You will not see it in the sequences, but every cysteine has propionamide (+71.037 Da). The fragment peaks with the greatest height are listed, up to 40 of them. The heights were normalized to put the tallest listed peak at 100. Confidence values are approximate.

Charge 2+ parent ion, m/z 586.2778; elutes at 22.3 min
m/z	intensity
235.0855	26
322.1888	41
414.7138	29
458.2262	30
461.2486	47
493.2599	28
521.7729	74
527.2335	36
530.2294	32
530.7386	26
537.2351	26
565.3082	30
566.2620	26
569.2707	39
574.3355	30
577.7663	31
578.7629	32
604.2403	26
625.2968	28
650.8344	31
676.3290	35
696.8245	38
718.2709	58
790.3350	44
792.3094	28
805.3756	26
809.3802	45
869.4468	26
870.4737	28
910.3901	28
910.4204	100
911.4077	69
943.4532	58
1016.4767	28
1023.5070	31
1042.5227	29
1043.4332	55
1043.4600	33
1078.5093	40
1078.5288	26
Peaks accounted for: {"y9": 1043.4332, "b5": 604.2403, "b9": 1016.4767, "precursor-NH3^2": 577.7663}
Leading candidate: KGDECELLGH [50%]

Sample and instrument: Sample from Homo sapiens. The sample: material: cerebral cortex; clinical group: chronic traumatic encephalopathy; extract: sarkosyl-insoluble fraction. Enzyme: trypsin. The measurements were made on timsTOF Pro.